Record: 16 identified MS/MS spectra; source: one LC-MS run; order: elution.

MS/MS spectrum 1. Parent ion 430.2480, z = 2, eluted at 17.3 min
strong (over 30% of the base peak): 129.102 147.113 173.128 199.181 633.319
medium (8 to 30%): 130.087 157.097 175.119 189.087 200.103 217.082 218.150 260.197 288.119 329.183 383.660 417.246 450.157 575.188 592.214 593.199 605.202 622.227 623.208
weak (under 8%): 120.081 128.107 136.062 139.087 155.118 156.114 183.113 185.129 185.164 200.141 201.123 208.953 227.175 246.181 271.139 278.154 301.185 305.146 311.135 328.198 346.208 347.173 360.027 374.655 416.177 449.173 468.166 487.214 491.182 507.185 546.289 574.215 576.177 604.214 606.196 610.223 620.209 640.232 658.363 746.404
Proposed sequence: LISEAQAK (99%)
Mods: none | From protein: DNA topoisomerase (traE, B1VJ64) | Location: 251-258 | Neutral mass: 858.481 Da
Identified fragments: 129.10 (y1-H2O), 130.09 (y1-NH3), 147.11 (y1), 199.18 (a2), 200.14 (y2-H2O), 201.12 (y2-NH3), 218.15 (y2), 227.18 (b2), 271.14 (internal-AQA), 288.12 (internal-SEA), 328.20 (y3-H2O), 329.18 (y3-NH3), 346.21 (y3), 416.18 (internal-SEAQ), 417.25 (y4), 546.29 (y5), 633.32 (y6), 746.40 (y7)

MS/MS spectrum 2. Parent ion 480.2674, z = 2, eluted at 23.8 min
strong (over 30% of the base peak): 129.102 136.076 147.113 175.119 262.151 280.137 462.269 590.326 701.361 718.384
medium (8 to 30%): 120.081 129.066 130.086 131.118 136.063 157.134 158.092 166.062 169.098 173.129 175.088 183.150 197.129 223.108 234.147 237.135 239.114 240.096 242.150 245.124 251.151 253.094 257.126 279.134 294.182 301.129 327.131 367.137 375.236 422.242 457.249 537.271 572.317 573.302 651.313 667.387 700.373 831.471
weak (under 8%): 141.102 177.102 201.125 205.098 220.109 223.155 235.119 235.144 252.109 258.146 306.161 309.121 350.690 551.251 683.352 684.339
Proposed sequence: GAIQQSLSR (99%)
Mods: none | From protein: Membrane-associated CAAX amino terminal protease (PMI2196, B4F1R3) | Location: 193-201 | Neutral mass: 958.520 Da
Identified fragments: 129.07 (b2), 158.09 (y1-NH3), 173.13 (internal-SL-CO), 175.12 (y1), 201.13 (internal-SL), 242.15 (b3), 245.12 (y2-NH3), 257.13 (internal-QQ), 262.15 (y2), 350.69 (y6-H2O^2), 375.24 (y3), 462.27 (y4), 572.32 (y5-H2O), 573.30 (y5-NH3), 590.33 (y5), 700.37 (y6-H2O), 701.36 (y6-NH3), 718.38 (y6), 831.47 (y7)

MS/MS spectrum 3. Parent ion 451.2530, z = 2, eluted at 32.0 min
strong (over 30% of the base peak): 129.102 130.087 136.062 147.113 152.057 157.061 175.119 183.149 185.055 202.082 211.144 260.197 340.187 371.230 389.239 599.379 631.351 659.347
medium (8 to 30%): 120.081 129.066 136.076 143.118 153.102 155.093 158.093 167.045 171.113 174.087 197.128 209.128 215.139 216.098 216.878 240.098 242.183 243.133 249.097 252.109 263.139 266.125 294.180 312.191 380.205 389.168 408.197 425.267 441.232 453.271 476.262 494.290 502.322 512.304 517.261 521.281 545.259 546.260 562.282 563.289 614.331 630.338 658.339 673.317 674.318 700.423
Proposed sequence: SNTPIELK (99%)
Mods: none | From protein: Probable septum site-determining protein MinC (minC, B4EVV7) | Location: 2-9 | Neutral mass: 900.491 Da
Identified fragments: 129.10 (y1-H2O), 130.09 (y1-NH3), 147.11 (y1), 174.09 (a2), 185.06 (b2-NH3), 202.08 (b2), 260.20 (y2), 294.18 (internal-TPI-H2O), 312.19 (internal-TPI), 340.19 (internal-PIE), 371.23 (y3-H2O), 389.24 (y3), 441.23 (internal-TPIE), 453.27 (internal-PIEL), 502.32 (y4), 599.38 (y5), 700.42 (y6)

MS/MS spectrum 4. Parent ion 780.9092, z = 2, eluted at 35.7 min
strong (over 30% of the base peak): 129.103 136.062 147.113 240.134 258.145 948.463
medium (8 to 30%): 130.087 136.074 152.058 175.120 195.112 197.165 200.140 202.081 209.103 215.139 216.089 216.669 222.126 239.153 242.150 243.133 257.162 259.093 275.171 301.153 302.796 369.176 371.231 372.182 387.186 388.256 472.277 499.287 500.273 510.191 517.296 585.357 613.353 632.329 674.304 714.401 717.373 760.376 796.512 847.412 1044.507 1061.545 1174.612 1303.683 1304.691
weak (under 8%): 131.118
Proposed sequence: KEELLTSQDELQK (98%)
Mods: none | From protein: Transcription termination factor Rho (rho, B4F1V5) | Location: 367-379 | Neutral mass: 1559.804 Da
Identified fragments: 129.10 (y1-H2O), 130.09 (y1-NH3), 147.11 (y1), 215.14 (internal-LT), 240.13 (b2-H2O), 242.15 (internal-LQ), 243.13 (internal-EL), 257.16 (y2-H2O), 258.15 (b2), 259.09 (internal-EE), 275.17 (y2), 369.18 (b3-H2O), 371.23 (y3-NH3), 372.18 (y6-NH3^2), 387.19 (b3), 388.26 (y3), 472.28 (a4), 499.29 (y4-H2O), 500.27 (b4), 517.30 (y4), 585.36 (a5), 613.35 (b5), 632.33 (y5), 714.40 (b6), 760.38 (y6), 847.41 (y7), 948.46 (y8), 1044.51 (b9), 1061.55 (y9), 1174.61 (y10), 1303.68 (y11), 1304.69 (y11+i)

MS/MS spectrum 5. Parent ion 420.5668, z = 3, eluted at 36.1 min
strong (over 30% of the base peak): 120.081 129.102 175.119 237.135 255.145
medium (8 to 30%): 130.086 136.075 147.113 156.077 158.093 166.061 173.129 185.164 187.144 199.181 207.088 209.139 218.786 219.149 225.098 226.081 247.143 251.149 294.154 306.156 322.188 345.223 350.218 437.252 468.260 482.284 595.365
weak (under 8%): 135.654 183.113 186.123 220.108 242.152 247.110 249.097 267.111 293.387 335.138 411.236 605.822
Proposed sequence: LVHSLNQGGVHV (90%)
Mods: none | From protein: Hydrogenase-4 component I (hyfI, B4EXB9) | Location: 249-260 | Neutral mass: 1258.679 Da
Identified fragments: 185.16 (a2), 237.14 (y2-H2O), 255.15 (y2), 350.22 (b3), 411.24 (y4), 437.25 (b4), 468.26 (y5)

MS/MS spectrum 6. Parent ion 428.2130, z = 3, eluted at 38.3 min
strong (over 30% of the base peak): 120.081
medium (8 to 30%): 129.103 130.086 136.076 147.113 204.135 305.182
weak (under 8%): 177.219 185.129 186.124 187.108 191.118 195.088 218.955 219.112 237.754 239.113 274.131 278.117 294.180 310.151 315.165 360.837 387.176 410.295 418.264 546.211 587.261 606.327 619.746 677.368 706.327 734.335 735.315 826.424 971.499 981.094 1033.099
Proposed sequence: FATHGGYMLTGK (98%)
Mods: none | From protein: Aldehyde-alcohol dehydrogenase (adhE, B4EXR9) | Location: 266-277 | Neutral mass: 1281.617 Da
Identified fragments: 120.08 (imm. F), 129.10 (y1-H2O), 130.09 (y1-NH3), 136.08 (imm. Y), 147.11 (y1), 186.12 (y2-H2O), 187.11 (y2-NH3), 191.12 (a2), 195.09 (internal-HG), 204.14 (y2), 219.11 (b2), 239.11 (internal-TH), 305.18 (y3), 310.15 (internal-ATH), 418.26 (y4), 706.33 (a7), 734.34 (b7), 826.42 (y8)

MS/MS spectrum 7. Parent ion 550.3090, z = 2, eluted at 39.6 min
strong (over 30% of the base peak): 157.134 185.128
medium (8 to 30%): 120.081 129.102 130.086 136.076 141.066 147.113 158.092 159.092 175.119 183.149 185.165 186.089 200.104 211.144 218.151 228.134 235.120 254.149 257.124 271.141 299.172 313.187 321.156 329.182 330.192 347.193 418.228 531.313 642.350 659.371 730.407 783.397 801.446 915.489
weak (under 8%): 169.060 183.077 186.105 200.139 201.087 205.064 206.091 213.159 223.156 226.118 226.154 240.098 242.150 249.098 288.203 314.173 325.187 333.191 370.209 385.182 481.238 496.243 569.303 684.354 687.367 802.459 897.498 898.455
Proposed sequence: ALNAAQLAEAK (99%)
Mods: none | From protein: Exported protein (PMI0007, B4F2V3) | Location: 304-314 | Neutral mass: 1098.603 Da
Identified fragments: 129.10 (y1-H2O), 130.09 (y1-NH3), 147.11 (y1), 157.13 (a2), 158.09 (internal-NA-CO), 183.08 (internal-AE-H2O), 185.13 (b2), 186.09 (internal-NA), 200.10 (internal-AQ), 200.14 (y2-H2O), 201.09 (internal-AE), 218.15 (y2), 228.13 (internal-LN), 242.15 (internal-QL), 257.12 (internal-NAA), 271.14 (internal-AAQ), 299.17 (b3), 313.19 (internal-AQL), 314.17 (internal-LAE), 329.18 (y3-H2O), 330.19 (y6^2), 347.19 (y3), 370.21 (b4), 385.18 (internal-NAAQ), 418.23 (y4), 531.31 (y5), 569.30 (b6), 642.35 (y6-NH3), 659.37 (y6), 730.41 (y7), 801.45 (y8), 898.46 (y9-NH3), 915.49 (y9)

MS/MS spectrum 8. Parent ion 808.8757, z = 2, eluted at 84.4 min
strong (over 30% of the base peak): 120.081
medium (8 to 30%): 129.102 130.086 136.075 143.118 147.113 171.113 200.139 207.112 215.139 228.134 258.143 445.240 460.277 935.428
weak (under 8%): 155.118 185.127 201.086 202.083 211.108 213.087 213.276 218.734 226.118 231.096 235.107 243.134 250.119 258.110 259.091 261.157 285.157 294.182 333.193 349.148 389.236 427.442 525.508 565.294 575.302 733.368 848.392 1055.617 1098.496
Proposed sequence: GIFSNYSDSADALEK (99%)
Mods: none | From protein: Methyltransferase type 12 domain-containing protein (PMI0986, B4EVL0) | Location: 179-193 | Neutral mass: 1615.737 Da
Identified fragments: 120.08 (imm. F), 129.10 (y1-H2O), 130.09 (y1-NH3), 136.08 (imm. Y), 143.12 (a2), 147.11 (y1), 171.11 (b2), 185.13 (internal-AL), 202.08 (internal-SN), 207.11 (internal-FS-CO), 215.14 (internal-LE-CO), 235.11 (internal-FS), 243.13 (internal-LE), 258.11 (internal-ADA), 258.14 (y2-H2O), 261.16 (internal-IF), 349.15 (internal-FSN), 389.24 (y3), 460.28 (y4), 575.30 (y5), 733.37 (y7), 848.39 (y8), 935.43 (y9), 1098.50 (y10)

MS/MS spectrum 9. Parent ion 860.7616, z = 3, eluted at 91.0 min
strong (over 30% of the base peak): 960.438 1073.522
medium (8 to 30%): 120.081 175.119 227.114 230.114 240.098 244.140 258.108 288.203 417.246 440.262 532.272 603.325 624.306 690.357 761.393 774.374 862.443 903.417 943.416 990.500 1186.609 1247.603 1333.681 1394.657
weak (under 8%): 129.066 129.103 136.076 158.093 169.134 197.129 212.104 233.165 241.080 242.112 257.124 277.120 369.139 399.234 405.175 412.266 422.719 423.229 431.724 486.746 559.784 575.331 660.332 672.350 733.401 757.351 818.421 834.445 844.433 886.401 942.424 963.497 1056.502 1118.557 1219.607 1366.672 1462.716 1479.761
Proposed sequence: SRPVYSATQQEFILGENQDELR (99%)
Mods: none | Neutral mass: 2579.263 Da
Identified fragments: 120.08 (imm. F), 136.08 (imm. Y), 158.09 (y1-NH3), 169.13 (internal-PV-CO), 175.12 (y1), 197.13 (internal-PV), 212.10 (internal-TQ-H2O), 227.11 (b2-NH3), 230.11 (internal-TQ), 240.10 (internal-QE-H2O), 244.14 (b2), 257.12 (internal-QQ), 258.11 (internal-QE), 277.12 (internal-EF), 288.20 (y2), 399.23 (y3-H2O), 405.18 (internal-QEF), 412.27 (a4), 417.25 (y3), 422.72 (b8-H2O^2), 431.72 (b8^2), 440.26 (b4), 486.75 (b9-H2O^2), 532.27 (y4), 559.78 (b10^2), 575.33 (a5), 603.33 (b5), 624.31 (b11^2), 660.33 (y5), 672.35 (b6-H2O), 690.36 (b6), 733.40 (a7), 757.35 (y6-NH3), 761.39 (b7), 774.37 (y6), 834.45 (a8), 844.43 (b8-H2O), 862.44 (b8), 903.42 (y7), 942.42 (y8-H2O), 943.42 (y8-NH3), 960.44 (y8), 990.50 (b9), 1056.50 (y9-NH3), 1073.52 (y9), 1118.56 (b10), 1186.61 (y10), 1219.61 (a11), 1247.60 (b11), 1333.68 (y11), 1366.67 (a12), 1394.66 (b12), 1462.72 (y12)

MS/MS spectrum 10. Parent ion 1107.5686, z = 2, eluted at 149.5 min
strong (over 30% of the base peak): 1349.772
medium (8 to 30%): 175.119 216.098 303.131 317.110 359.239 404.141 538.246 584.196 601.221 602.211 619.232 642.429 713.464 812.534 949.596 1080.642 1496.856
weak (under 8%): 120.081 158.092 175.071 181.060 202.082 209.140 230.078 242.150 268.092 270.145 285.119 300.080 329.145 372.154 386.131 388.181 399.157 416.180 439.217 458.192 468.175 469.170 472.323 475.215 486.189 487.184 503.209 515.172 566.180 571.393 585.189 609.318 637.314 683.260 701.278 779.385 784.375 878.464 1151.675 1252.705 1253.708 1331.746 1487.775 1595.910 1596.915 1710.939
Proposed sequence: SQSSNDVFPTAMHVAAVIALR (99%)
Mods: none | From protein: Fumarate hydratase class II (fumC, B4EVY7) | Location: 137-157 | Neutral mass: 2213.123 Da
Identified fragments: 120.08 (imm. F), 158.09 (y1-NH3), 175.07 (internal-SS), 175.12 (y1), 202.08 (internal-SN), 216.10 (b2), 230.08 (internal-ND), 242.15 (internal-VAA), 270.15 (internal-PTA), 285.12 (b3-H2O), 303.13 (b3), 317.11 (internal-SND), 329.15 (internal-NDV), 359.24 (y3), 372.15 (b4-H2O), 404.14 (internal-SSND), 416.18 (internal-SNDV), 472.32 (y4), 486.19 (b5-H2O), 487.18 (b5-NH3), 538.25 (internal-PTAMH), 571.39 (y5), 601.22 (b6-H2O), 602.21 (b6-NH3), 619.23 (b6), 637.31 (internal-PTAMHV), 642.43 (y6), 701.28 (b7-NH3), 713.46 (y7), 812.53 (y8), 949.60 (y9), 1080.64 (y10), 1151.68 (y11), 1349.77 (y13), 1496.86 (y14), 1595.91 (y15), 1596.92 (y15+i), 1710.94 (y16)

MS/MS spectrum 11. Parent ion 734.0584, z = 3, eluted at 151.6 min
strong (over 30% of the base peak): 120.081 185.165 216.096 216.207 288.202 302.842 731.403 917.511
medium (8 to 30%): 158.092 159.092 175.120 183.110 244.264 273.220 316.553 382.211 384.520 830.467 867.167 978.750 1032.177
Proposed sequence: VITWAAEGLENVSVSQVELR (90%)
Mods: none | From protein: Ribonucleoside-diphosphate reductase (nrdA, B4EZ31) | Location: 25-44 | Neutral mass: 2199.153 Da
Identified fragments: 158.09 (y1-NH3), 159.09 (imm. W), 175.12 (y1), 185.17 (a2), 216.10 (internal-SQ), 288.20 (y2), 731.40 (y6), 830.47 (y7), 917.51 (y8)

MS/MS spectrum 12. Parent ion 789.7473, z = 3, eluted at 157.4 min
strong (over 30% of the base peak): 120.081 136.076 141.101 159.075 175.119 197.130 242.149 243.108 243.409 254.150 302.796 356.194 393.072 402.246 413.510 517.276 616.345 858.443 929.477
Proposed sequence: IDNDGTILQLNQLANQVDNLR (90%)
Mods: none | From protein: Uroporphyrin-III C-methyltransferase (hemX, B4F1X1) | Location: 201-221 | Neutral mass: 2366.220 Da
Identified fragments: 159.08 (internal-GT), 175.12 (y1), 242.15 (internal-LQ), 243.11 (internal-NQ), 356.19 (internal-QLN), 402.25 (y3), 517.28 (y4), 616.35 (y5), 858.44 (y7), 929.48 (y8)

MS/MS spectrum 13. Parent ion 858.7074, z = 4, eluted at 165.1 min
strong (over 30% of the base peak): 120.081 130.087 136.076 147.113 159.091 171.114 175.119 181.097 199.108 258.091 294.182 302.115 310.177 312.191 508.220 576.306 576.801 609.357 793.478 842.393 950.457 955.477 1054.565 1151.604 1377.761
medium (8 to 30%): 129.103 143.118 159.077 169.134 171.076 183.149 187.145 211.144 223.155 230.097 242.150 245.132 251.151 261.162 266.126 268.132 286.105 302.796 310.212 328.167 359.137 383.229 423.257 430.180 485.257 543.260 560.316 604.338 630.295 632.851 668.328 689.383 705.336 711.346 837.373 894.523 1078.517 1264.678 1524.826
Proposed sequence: AVAYYHHLPVILFPTIASTDAPC[Carbamidomethyl]TALSVLYK (99%)
Mods: carbamidomethylation on C23 | From protein: Glycerol dehydrogenase (PMI2766, B4EYT0) | Location: 106-136 | Neutral mass: 3430.800 Da
Identified fragments: 120.08 (imm. F), 129.10 (y1-H2O), 130.09 (y1-NH3), 136.08 (imm. Y), 143.12 (a2), 147.11 (y1), 159.08 (internal-AS), 171.11 (b2), 181.10 (internal-PT-H2O), 183.15 (internal-LP-CO), 199.11 (internal-PT), 211.14 (internal-LP), 223.16 (internal-HL-CO), 230.10 (internal-PC[Carbamidomethyl]-CO), 242.15 (b3), 251.15 (internal-HL), 258.09 (internal-PC[Carbamidomethyl]), 294.18 (internal-PTI-H2O), 310.18 (y2), 310.21 (internal-LPV), 312.19 (internal-PTI), 359.14 (internal-PC[Carbamidomethyl]T), 383.23 (internal-PTIA), 423.26 (y3), 543.26 (internal-PC[Carbamidomethyl]TAL), 576.31 (b10^2), 609.36 (y5), 630.30 (internal-PC[Carbamidomethyl]TALS), 632.85 (b11^2), 689.38 (b12^2), 705.34 (b6), 711.35 (y13-NH3^2), 793.48 (y7), 842.39 (b7), 894.52 (y8), 955.48 (b8), 1054.57 (y9), 1151.60 (b10), 1264.68 (b11), 1377.76 (b12), 1524.83 (b13)
Likely interfering peptide: WDFFSHLPESLHQLTIDMSDR, charge 3, m/z 858.74; its peaks: 175.12 (y1), 302.12 (b2), 508.22 (y4), 837.37 (y7), 950.46 (y8), 1078.52 (y9)

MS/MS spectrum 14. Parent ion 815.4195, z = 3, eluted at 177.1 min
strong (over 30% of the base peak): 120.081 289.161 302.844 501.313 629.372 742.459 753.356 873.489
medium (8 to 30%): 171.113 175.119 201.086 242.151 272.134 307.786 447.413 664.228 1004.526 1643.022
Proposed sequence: IGAPGQQGVADVAEFMMLQVLNR (90%)
Mods: none | From protein: Type VI secretion system baseplate subunit TssK (PMI0742, B4ET54) | Location: 224-246 | Neutral mass: 2443.237 Da
Identified fragments: 120.08 (imm. F), 171.11 (b2), 175.12 (y1), 201.09 (internal-AE), 242.15 (b3), 272.13 (y2-NH3), 289.16 (y2), 501.31 (y4), 629.37 (y5), 742.46 (y6), 873.49 (y7), 1004.53 (y8)

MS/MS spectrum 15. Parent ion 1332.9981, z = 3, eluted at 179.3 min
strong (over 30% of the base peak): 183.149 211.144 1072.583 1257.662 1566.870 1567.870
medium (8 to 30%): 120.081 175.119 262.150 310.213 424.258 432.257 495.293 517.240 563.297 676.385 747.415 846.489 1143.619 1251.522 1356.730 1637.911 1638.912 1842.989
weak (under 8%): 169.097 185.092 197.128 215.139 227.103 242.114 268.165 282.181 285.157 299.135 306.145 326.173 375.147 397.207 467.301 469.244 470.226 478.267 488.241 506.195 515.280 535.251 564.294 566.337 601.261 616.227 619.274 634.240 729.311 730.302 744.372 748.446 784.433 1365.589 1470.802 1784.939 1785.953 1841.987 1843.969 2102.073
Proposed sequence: LTASDMQGGC[Carbamidomethyl]FTISSLGGIGTTGFAPIVNAPEVAIMGLSR (90%)
Mods: carbamidomethylation on C10 | From protein: Acetyltransferase component of pyruvate dehydrogenase complex (aceF, B4F0Y7) | Location: 529-568 | Neutral mass: 3995.972 Da
Identified fragments: 120.08 (imm. F), 169.10 (internal-AP), 175.12 (y1), 183.15 (internal-PI-CO), 197.13 (b2-H2O), 211.14 (internal-PI), 215.14 (b2), 227.10 (internal-PE), 262.15 (y2), 268.17 (b3-H2O), 282.18 (internal-API), 285.16 (internal-VNA), 306.15 (internal-TGF), 310.21 (internal-PIV), 326.17 (internal-PEV), 397.21 (internal-APEV), 424.26 (internal-PIVN), 432.26 (y4), 470.23 (b5-H2O), 488.24 (b5), 495.29 (internal-PIVNA), 563.30 (y5), 601.26 (b6-H2O), 619.27 (b6), 676.39 (y6), 730.30 (b7-NH3), 747.42 (y7), 846.49 (y8), 1072.58 (y10), 1143.62 (y11), 1251.52 (b12-H2O), 1257.66 (y12), 1356.73 (y13), 1365.59 (b13-NH3), 1566.87 (y15), 1567.87 (y15+i), 1637.91 (y16), 1638.91 (y16+i), 1841.99 (y18), 1842.99 (y18+i)

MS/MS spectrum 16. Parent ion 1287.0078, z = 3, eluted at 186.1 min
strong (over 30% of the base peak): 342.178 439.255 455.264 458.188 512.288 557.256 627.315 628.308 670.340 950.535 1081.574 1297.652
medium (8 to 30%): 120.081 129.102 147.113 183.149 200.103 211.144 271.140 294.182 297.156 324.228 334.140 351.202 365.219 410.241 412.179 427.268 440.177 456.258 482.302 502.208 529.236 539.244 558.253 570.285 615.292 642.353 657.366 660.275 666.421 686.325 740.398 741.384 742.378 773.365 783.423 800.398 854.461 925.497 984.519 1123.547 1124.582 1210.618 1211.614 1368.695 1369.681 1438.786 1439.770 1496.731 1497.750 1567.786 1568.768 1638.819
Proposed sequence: GAAAAIC[Carbamidomethyl]ASPASIILAPTSGDVILAAQASEMPLIDFAFK (99%)
Mods: carbamidomethylation on C7 | From protein: Anaerobic C4-dicarboxylate transporter (dcuC, B4ESZ1) | Location: 157-195 | Neutral mass: 3858.002 Da
Identified fragments: 120.08 (imm. F), 129.10 (y1-H2O), 147.11 (y1), 183.15 (internal-PL-CO), 200.10 (b3), 211.14 (internal-PL), 271.14 (b4), 294.18 (y2), 324.23 (internal-PLI), 334.14 (internal-DFA), 342.18 (b5), 365.22 (y3), 427.27 (a6), 439.26 (internal-PLID), 455.26 (b6), 458.19 (internal-PTSGD), 512.29 (y4), 557.26 (internal-PTSGDV), 615.29 (b7), 627.32 (y5), 657.37 (internal-PLIDFA), 686.33 (b8), 740.40 (y6), 773.37 (b9), 950.54 (y8), 1081.57 (y9), 1210.62 (y10), 1211.61 (y10+i), 1297.65 (y11), 1368.70 (y12), 1438.79 (b16), 1567.79 (y14), 1638.82 (y15)

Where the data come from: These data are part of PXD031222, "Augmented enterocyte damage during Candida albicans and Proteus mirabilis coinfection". The study covers Candida albicans and Proteus mirabilis HI4320. Sample conditions: strain: HI4320; medium: KBM cell culture medium; treatment: none (unconditioned medium); time: 5 h. Digestion: trypsin. Acquisition instrument: Q Exactive HF.